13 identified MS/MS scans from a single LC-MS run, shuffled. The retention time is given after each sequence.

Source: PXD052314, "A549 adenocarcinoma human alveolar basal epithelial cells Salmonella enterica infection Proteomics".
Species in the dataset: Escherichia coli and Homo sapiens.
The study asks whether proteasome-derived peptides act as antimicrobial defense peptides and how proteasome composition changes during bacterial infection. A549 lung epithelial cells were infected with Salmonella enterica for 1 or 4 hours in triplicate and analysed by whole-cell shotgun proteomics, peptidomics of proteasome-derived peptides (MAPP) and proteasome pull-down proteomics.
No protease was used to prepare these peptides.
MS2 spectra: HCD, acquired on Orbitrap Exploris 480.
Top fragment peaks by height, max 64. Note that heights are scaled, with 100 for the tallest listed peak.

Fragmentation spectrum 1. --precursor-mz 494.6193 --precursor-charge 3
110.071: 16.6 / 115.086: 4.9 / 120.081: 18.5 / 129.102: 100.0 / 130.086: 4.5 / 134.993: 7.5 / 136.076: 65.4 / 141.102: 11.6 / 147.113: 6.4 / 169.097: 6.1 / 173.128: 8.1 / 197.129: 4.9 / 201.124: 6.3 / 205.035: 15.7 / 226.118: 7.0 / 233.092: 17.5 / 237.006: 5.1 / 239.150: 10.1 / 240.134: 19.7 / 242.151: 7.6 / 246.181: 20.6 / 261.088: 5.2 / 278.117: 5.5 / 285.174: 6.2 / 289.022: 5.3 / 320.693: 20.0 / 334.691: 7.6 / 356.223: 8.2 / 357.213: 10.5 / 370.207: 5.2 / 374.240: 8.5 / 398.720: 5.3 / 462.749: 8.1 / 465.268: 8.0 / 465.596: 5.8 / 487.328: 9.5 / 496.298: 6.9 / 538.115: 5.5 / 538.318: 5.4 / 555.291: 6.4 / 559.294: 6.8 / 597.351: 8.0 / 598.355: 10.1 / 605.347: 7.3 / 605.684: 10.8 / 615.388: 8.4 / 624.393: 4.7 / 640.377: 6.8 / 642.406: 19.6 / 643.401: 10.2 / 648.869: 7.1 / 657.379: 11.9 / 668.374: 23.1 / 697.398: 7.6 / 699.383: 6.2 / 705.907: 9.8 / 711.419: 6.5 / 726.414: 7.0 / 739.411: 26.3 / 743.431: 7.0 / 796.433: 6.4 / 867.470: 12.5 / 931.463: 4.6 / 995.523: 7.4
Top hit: APTRELAQQIQKV
Match confidence: near certain
Peak assignments:
  739.411 b7
  668.374 b6
  246.181 y2
  867.470 b8
  657.379 y11++
  141.102 a2
  357.213 y3-NH3
  598.355 y5-NH3
  705.907 y12++
  487.328 y4
  374.240 y3
  615.388 y5
  334.691 b6++
  242.151 a3
  697.398 y12-NH3++
  995.523 b9
  648.869 y11-NH3++
  743.431 y6
  726.414 y6-NH3
  640.377 a6
  711.419 a7
  555.291 b5
  169.097 b2
  370.207 b7++
Elution time: 40.1 minutes

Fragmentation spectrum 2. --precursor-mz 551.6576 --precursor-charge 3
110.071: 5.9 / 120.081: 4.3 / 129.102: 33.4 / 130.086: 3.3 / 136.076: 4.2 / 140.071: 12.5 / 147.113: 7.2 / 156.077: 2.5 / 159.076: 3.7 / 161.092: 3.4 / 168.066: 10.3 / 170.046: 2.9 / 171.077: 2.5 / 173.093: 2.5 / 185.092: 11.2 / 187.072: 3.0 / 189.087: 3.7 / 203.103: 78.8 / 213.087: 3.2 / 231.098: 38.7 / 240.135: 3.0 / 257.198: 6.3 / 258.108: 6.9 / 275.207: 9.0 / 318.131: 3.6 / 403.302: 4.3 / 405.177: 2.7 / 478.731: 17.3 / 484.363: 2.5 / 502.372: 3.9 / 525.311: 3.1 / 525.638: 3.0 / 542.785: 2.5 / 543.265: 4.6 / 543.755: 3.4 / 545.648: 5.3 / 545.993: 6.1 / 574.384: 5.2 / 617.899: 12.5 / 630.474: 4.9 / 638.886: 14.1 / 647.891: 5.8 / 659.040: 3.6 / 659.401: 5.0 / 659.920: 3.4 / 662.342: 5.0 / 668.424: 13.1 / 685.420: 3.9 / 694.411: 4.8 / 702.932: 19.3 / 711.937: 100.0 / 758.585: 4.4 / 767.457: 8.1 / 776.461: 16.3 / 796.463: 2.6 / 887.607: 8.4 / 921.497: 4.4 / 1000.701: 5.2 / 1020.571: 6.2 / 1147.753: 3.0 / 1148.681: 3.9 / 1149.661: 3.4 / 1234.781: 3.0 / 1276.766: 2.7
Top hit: TESTSFLEKKVKKK
Match confidence: near certain
Peak assignments:
  711.937 y12++
  203.103 a2
  231.098 b2
  129.102 y1-H2O
  702.932 y12-H2O++
  776.461 y13++
  668.424 y11++
  617.899 y10++
  275.207 y2
  887.607 y7
  767.457 y13-H2O++
  147.113 y1
  257.198 y2-H2O
  545.648 prec-H2O+++
  574.384 y9++
  1000.701 y8
  630.474 y5
  403.302 y3
  120.081 imm(F)
  502.372 y4
  189.087 internal ST
  318.131 b3
  161.092 internal ST-CO
  130.086 y1-NH3
  213.087 b2-H2O
  1234.781 y10
  1147.753 y9
  171.077 internal ST-H2O
  484.363 y4-H2O
Elution time: 19.3 minutes

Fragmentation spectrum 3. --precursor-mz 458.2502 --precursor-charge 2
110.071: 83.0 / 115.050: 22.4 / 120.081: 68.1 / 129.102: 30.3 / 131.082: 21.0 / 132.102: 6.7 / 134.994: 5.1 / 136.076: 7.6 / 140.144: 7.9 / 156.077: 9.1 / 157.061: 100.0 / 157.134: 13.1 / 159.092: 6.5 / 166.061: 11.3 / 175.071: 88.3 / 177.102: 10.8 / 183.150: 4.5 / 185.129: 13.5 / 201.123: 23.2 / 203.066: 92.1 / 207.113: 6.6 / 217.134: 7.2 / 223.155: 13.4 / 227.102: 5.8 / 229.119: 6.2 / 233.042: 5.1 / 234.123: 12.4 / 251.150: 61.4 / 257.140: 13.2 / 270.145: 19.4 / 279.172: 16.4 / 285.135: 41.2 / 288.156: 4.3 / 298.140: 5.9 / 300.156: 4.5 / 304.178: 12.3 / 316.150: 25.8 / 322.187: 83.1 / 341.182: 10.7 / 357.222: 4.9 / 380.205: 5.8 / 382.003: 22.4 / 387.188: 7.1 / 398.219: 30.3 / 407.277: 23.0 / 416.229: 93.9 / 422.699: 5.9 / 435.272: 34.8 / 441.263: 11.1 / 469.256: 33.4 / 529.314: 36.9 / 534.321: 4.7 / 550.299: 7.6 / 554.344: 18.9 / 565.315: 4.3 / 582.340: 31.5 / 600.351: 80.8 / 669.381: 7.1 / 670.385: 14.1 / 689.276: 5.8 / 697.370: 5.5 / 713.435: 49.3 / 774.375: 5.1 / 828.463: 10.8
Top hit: SDLALHFL
Match confidence: near certain
Peak assignments:
  416.229 y3
  203.066 b2
  175.071 a2
  322.187 internal ALH
  110.071 imm(H)
  600.351 y5
  120.081 imm(F)
  251.150 internal LH
  713.435 y6
  285.135 internal HF
  529.314 y4
  435.272 internal LALH
  469.256 internal ALHF
  398.219 y3-H2O
  316.150 b3
  201.123 internal DL-CO
  279.172 y2
  185.129 internal LA
  223.155 internal LH-CO
  257.140 internal HF-CO
  157.134 internal LA-CO
  828.463 y7
  387.188 b4
  132.102 y1
  229.119 internal DL
  298.140 b3-H2O
  357.222 y6++
  300.156 internal DLA
  288.156 a3
Elution time: 72.3 minutes

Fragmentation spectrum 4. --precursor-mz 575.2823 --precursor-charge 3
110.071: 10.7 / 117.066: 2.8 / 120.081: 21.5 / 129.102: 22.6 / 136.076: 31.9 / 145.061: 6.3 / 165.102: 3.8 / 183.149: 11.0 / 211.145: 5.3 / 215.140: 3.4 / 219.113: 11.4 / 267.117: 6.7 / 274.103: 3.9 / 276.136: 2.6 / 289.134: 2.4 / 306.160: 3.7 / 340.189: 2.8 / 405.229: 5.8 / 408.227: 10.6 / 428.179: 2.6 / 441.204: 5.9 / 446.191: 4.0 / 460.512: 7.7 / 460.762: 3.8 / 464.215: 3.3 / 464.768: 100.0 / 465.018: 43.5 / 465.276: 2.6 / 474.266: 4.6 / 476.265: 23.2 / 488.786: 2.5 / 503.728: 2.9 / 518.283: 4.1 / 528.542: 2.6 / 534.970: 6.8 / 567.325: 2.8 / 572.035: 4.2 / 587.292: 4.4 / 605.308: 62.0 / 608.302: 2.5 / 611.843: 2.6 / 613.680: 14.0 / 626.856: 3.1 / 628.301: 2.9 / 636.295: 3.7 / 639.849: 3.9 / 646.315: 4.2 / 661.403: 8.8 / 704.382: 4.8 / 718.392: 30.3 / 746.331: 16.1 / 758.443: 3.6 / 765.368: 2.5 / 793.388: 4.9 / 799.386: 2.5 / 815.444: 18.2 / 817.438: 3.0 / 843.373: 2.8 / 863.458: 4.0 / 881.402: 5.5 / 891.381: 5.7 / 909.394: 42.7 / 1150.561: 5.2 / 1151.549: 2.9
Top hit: SGETAKGDYPLEAVRM
Match confidence: near certain
Peak assignments:
  605.308 y5
  909.394 b9
  136.076 imm(Y)
  718.392 y6
  476.265 y4
  815.444 y7
  746.331 b8
  183.149 internal PL-CO
  408.227 y7++
  145.061 b2
  405.229 y3
  891.381 b9-H2O
  881.402 a9
  211.145 internal PL
  1150.561 y10
  587.292 y5-H2O
  446.191 b5
  274.103 b3
  306.160 y2
  464.215 internal KGDY
  503.728 b10++
  117.066 a2
  340.189 internal PLE
  428.179 b5-H2O
  289.134 y2-NH3
Elution time: 51.9 minutes

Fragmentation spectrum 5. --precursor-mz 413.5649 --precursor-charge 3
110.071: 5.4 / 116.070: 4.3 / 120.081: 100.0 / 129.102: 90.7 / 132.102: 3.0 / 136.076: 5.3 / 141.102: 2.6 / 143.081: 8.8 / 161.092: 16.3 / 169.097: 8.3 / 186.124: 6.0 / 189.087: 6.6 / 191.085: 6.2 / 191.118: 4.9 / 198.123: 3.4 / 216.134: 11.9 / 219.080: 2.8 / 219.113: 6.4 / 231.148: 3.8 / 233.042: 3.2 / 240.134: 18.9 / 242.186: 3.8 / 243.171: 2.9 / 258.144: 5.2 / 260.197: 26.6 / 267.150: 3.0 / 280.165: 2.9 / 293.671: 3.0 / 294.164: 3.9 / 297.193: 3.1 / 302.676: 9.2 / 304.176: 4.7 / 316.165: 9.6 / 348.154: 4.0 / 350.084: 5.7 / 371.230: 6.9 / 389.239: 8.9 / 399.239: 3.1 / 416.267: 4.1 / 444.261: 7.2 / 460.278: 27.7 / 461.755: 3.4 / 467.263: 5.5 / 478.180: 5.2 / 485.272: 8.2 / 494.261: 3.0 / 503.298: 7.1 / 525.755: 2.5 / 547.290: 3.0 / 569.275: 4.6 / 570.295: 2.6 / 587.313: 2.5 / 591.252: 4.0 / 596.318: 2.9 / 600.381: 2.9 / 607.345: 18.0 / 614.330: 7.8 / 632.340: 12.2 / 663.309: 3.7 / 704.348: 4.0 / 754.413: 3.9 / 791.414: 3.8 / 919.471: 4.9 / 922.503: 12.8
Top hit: TSKPAFFAEKL
Match confidence: near certain
Peak assignments:
  120.081 imm(F)
  460.278 y4
  260.197 y2
  240.134 internal EK-H2O
  607.345 y5
  161.092 a2
  922.503 y8
  632.340 b6
  216.134 internal SK
  316.165 internal PAF
  389.239 y3
  169.097 internal PA
  485.272 b5
  614.330 b6-H2O
  444.261 internal KPAF
  371.230 y3-H2O
  189.087 b2
  219.113 internal AF
  467.263 b5-H2O
  258.144 internal EK
  191.118 internal AF-CO
  304.176 y5++
  348.154 internal FAE
  754.413 y6
  242.186 y2-H2O
  663.309 internal PAFFAE
  461.755 y8++
  198.123 internal SK-H2O
  297.193 internal KPA
  132.102 y1
  243.171 y2-NH3
  141.102 internal PA-CO
Elution time: 51.3 minutes

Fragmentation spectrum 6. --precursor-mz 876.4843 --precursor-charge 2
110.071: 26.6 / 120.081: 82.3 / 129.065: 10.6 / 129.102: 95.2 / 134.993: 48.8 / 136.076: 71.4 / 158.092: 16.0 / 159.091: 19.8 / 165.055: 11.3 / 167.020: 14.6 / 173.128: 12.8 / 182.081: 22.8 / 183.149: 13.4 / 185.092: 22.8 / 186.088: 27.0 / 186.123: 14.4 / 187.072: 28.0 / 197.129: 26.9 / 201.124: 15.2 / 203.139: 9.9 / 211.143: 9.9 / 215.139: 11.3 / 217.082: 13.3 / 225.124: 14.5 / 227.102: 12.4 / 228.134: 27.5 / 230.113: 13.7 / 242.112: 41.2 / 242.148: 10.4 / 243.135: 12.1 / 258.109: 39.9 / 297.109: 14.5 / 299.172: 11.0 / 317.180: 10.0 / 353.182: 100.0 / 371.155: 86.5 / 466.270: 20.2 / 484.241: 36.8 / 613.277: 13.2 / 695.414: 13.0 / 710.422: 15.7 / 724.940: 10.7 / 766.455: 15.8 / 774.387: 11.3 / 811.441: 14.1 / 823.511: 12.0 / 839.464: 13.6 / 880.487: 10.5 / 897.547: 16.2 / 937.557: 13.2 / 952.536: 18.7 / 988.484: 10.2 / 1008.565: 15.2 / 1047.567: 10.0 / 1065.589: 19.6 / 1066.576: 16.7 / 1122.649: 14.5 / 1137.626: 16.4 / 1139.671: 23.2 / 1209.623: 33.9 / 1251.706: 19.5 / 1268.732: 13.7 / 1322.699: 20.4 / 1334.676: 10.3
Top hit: (ac)-AAGELEGGKPLSGLLNAL
Match confidence: near certain
Peak assignments:
  371.155 b4
  242.112 b3
  258.109 internal AGE
  484.241 b5
  1209.623 b13
  1139.671 y12
  185.092 b2
  1322.699 b14
  1251.706 y13-NH3
  897.547 y9
  1122.649 y12-NH3
  811.441 y17-NH3++
  1268.732 y13
  613.277 b6
  299.172 y3-H2O
  317.180 y3
  1047.567 b11-H2O
  203.139 y2
Elution time: 96.8 minutes

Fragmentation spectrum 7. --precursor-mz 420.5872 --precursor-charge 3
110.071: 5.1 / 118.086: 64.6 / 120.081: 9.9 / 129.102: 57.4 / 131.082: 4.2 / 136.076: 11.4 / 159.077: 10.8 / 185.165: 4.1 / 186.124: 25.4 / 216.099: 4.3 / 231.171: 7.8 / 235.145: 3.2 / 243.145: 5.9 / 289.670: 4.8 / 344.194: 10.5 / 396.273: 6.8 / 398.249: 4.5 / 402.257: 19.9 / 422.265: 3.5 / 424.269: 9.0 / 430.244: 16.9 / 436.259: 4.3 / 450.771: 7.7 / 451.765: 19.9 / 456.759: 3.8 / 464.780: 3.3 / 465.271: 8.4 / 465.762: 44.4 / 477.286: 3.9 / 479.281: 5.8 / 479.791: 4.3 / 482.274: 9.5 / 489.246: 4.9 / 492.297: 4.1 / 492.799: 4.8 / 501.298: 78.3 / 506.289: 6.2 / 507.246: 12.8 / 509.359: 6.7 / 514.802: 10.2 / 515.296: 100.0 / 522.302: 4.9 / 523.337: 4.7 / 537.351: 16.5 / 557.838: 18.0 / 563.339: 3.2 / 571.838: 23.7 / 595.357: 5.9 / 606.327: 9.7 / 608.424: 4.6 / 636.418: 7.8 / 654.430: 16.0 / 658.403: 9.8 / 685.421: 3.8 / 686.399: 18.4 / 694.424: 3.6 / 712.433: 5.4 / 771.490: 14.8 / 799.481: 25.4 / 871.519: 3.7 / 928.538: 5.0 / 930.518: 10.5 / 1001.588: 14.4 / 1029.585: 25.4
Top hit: TGGKYVPRAVLV
Match confidence: near certain
Peak assignments:
  515.296 b10++
  118.086 y1
  465.762 b9++
  186.124 internal GK
  1029.585 b10
  571.838 b11++
  430.244 b8++
  537.351 internal PRAVL
  654.430 y6
  1001.588 a10
  136.076 imm(Y)
  159.077 b2
  930.518 b9
  344.194 b4
  606.327 b6
  424.269 internal VPRA
  231.171 y2
  506.289 b10-H2O++
  243.145 internal GGK
  489.246 b5-H2O
  216.099 b3
  131.082 a2
  456.759 b9-H2O++
Elution time: 42.9 minutes

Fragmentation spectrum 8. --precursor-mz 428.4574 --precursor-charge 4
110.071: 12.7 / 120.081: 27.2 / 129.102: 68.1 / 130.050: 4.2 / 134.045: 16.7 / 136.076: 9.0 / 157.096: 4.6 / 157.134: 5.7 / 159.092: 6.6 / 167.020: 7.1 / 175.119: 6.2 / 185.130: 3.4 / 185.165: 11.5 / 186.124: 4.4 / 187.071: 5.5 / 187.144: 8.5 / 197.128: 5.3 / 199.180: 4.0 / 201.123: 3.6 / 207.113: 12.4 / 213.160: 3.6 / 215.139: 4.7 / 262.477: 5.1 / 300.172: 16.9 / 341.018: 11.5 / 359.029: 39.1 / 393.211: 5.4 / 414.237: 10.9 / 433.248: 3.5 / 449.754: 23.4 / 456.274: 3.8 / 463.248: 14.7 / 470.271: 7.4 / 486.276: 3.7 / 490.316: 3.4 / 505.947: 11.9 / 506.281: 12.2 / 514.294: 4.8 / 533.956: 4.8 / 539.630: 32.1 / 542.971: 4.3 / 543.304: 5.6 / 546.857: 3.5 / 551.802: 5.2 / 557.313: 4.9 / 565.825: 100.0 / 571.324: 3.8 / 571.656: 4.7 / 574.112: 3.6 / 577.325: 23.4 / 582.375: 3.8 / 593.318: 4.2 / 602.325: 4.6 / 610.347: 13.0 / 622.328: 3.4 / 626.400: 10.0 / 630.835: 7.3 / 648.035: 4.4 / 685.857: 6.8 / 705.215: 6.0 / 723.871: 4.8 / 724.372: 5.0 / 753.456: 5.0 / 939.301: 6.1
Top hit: RKAFLHWYTGEGMD
Match confidence: near certain
Peak assignments:
  120.081 imm(F)
  134.045 y1
  110.071 imm(H)
  136.076 imm(Y)
  470.271 b7++
  630.835 b10++
  159.092 imm(W)
  551.802 b8++
  724.372 b12++ isotope
  753.456 b6
  723.871 b12++
  602.325 b9++
  593.318 b9-H2O++
  486.276 b4-NH3
  622.328 b10-NH3++
Elution time: 50.8 minutes

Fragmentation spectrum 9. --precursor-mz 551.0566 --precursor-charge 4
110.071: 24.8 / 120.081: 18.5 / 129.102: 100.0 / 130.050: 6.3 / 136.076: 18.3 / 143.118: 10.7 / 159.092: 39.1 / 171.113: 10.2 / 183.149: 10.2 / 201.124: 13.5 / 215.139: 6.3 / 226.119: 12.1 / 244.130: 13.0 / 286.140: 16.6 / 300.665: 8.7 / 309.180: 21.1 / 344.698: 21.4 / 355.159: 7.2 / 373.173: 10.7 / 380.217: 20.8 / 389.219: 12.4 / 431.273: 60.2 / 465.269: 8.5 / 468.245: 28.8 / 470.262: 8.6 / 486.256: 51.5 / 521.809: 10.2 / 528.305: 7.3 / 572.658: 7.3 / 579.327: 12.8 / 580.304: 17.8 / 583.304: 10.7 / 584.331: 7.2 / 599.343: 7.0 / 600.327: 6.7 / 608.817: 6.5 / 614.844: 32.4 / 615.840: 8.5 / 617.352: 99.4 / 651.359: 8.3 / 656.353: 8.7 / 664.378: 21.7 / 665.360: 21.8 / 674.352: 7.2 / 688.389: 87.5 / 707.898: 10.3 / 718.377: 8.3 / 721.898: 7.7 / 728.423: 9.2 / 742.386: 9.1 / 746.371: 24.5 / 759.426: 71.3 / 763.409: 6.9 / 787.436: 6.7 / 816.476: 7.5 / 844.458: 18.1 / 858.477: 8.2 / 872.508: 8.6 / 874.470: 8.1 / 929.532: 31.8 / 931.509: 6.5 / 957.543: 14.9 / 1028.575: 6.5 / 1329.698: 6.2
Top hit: (ac)-SDKLPYKVADIGLAAWGRKA
Match confidence: near certain
Peak assignments:
  617.352 y5
  688.389 y6
  759.426 y7
  431.273 y4
  486.256 b4
  159.092 imm(W)
  614.844 y12++
  929.532 y9
  468.245 b4-H2O
  746.371 b6
  665.360 b12++
  664.378 y13++
  344.698 y6++
  309.180 y5++
  380.217 y7++
  136.076 imm(Y)
  580.304 b10++
  286.140 internal VAD
  201.124 y2-NH3
  244.130 internal DK
  579.327 y11++
  389.219 internal PYK
  583.304 b5
  373.173 b3
  143.118 internal VA-CO
  521.809 y10++
  171.113 internal VA
  728.423 y14++
  300.665 y5-NH3++
  656.353 b12-H2O++
  872.508 y8
  465.269 y9++
  718.377 a6
  858.477 y16++
  874.470 b7
  721.898 b13++
  572.658 y16+++
  528.305 internal WGRK
  355.159 b3-H2O
  674.352 internal PYKVAD
  600.327 y5-NH3
  130.050 b1
  1329.698 b12
Elution time: 70.6 minutes

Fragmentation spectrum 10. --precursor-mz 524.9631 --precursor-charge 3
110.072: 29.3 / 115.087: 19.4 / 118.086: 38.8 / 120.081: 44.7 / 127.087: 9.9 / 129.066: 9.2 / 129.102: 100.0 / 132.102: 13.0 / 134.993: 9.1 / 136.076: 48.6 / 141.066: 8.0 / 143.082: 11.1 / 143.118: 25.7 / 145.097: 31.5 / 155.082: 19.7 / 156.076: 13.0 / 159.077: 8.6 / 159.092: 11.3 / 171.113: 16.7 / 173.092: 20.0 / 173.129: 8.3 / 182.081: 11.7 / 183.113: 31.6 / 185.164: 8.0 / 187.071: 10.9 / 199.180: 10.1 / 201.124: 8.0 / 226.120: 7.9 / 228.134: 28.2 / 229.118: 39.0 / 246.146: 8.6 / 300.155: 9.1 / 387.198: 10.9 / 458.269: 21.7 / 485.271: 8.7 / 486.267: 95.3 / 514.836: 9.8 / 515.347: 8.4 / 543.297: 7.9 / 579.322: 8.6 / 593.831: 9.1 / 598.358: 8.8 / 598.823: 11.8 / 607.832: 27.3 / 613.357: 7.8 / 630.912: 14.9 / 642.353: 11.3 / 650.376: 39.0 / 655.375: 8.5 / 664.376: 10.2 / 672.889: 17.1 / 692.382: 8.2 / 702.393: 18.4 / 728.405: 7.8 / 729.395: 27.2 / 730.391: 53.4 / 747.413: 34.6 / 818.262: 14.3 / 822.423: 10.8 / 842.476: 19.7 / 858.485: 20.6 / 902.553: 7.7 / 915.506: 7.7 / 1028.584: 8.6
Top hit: TREVPFKGLEGLQV
Match confidence: near certain
Peak assignments:
  486.267 b4
  730.391 b6
  120.081 imm(F)
  229.118 y2-NH3
  118.086 y1
  228.134 y2-H2O
  607.832 b11++
  858.485 b7
  702.393 a6
  598.823 b11-H2O++
  387.198 b3
  664.376 b12++
  300.155 internal GLE
  246.146 y2
  579.322 b10++
  1028.584 b9
  655.375 b12-H2O++
  728.405 b13++
  915.506 b8
Elution time: 63.2 minutes

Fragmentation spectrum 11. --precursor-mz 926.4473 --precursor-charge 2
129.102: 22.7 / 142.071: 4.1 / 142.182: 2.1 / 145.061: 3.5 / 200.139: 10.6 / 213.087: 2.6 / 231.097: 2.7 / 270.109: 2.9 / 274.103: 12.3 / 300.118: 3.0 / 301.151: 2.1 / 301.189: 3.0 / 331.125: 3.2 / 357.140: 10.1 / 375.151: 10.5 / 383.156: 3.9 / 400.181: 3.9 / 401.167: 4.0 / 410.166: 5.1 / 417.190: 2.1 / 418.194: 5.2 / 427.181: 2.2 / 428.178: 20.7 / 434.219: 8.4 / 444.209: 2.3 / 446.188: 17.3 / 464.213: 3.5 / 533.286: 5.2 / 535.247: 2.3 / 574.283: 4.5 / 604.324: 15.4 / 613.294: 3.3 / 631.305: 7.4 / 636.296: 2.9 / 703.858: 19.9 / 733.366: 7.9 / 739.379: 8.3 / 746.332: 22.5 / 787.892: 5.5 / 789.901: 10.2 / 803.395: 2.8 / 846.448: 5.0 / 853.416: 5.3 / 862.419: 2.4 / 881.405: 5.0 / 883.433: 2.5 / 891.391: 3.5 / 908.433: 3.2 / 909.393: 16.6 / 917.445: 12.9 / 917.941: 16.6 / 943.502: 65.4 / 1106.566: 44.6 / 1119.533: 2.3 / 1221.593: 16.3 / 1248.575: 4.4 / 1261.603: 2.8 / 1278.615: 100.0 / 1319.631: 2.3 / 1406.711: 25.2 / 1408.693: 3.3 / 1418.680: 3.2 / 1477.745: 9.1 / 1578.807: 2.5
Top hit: SGETAKGDYPLEAVRMQ
Match confidence: near certain
Peak assignments:
  1278.615 y11
  943.502 y8
  1106.566 y9
  1406.711 y12
  746.332 b8
  428.178 b5-H2O
  703.858 y12++
  446.188 b5
  909.393 b9
  917.941 prec-NH3++
  1221.593 y10
  604.324 y5
  917.445 prec-H2O++
  274.103 b3
  200.139 internal AK
  375.151 b4
  789.901 y14++
  357.140 b4-H2O
  1477.745 y13
  434.219 y3
  739.379 y13++
  733.366 y6
  631.305 b7
  787.892 b15++
  853.416 b16++
  418.194 a5
  533.286 y4
  881.405 a9
  846.448 y7
  574.283 b6
  1248.575 b12
  145.061 b2
  464.213 internal KGDY
  891.391 b9-H2O
  613.294 b7-H2O
  1418.680 b14
  301.189 internal TAK
  231.097 internal ET
  213.087 internal ET-H2O
  1578.807 y14
  1119.533 b11
  417.190 y3-NH3
  301.151 internal KGD
Elution time: 48.0 minutes

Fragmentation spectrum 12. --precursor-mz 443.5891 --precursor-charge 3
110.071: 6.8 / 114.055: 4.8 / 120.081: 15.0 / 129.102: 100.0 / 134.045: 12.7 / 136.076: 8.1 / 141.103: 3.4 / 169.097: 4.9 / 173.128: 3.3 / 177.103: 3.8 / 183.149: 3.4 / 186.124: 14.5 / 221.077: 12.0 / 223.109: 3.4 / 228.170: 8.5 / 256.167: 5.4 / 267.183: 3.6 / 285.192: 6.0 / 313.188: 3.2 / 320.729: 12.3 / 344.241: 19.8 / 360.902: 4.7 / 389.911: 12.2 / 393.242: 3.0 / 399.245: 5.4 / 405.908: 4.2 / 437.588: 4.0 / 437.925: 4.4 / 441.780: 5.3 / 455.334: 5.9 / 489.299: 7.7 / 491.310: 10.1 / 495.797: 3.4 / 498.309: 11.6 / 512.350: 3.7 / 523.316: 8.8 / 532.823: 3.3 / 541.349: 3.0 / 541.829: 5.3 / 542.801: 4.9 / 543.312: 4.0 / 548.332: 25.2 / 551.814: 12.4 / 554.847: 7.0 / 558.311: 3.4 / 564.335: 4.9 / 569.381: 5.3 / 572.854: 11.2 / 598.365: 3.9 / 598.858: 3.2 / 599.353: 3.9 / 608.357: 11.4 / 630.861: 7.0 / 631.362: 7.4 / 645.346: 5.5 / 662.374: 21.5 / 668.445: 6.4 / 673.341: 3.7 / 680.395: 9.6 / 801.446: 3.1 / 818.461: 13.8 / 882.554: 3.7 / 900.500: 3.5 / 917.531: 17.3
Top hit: (ac)-ALKRINKELSD
Match confidence: near certain
Peak assignments:
  134.045 y1
  551.814 y9++
  221.077 y2
  498.309 b8++
  608.357 y10++
  489.299 b8-H2O++
  554.847 b9++
  114.055 b1
  437.925 prec-H2O+++ isotope
  405.908 y10+++
  437.588 prec-H2O+++
  599.353 y10-H2O++
  598.365 b10++
Elution time: 40.8 minutes

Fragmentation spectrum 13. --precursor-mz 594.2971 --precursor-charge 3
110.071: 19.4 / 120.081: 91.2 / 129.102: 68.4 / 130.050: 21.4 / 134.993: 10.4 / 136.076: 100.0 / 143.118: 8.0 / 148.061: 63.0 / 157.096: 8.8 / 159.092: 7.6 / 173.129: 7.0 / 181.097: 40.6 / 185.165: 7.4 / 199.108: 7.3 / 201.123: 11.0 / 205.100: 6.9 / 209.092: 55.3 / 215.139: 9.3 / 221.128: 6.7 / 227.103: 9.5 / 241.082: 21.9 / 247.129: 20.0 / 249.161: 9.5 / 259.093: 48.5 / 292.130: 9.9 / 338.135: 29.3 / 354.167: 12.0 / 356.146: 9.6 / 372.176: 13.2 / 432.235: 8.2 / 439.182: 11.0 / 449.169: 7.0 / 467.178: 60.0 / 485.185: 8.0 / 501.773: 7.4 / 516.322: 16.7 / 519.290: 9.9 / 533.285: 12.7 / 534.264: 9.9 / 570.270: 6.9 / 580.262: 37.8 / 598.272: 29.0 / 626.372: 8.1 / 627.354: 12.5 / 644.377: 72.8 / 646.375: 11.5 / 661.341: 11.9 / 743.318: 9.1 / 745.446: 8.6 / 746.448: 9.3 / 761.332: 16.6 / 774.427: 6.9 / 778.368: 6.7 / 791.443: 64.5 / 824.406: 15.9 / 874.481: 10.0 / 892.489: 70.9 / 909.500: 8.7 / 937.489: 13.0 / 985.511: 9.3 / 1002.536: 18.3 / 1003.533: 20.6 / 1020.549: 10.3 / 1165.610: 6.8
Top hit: EPEELYQTFQRIVE
Match confidence: near certain
Peak assignments:
  136.076 imm(Y)
  120.081 imm(F)
  644.377 y5
  892.489 y7
  791.443 y6
  148.061 y1
  467.178 b4-H2O
  209.092 b2-H2O
  259.093 internal EE
  580.262 b5-H2O
  338.135 b3-H2O
  598.272 b5
  241.082 internal EE-H2O
  130.050 y1-H2O
  1003.533 y8-H2O isotope
  247.129 y2
  1002.536 y8-H2O
  761.332 b6
  372.176 internal EEL
  533.285 internal TFQR
  354.167 internal EEL-H2O
  1020.549 y8
  874.481 y7-H2O
  292.130 internal YQ
  356.146 b3
  227.103 b2
  743.318 b6-H2O
  432.235 internal FQR
  485.185 b4
  501.773 y8-H2O++
  199.108 a2
  1165.610 y9-H2O
Elution time: 79.5 minutes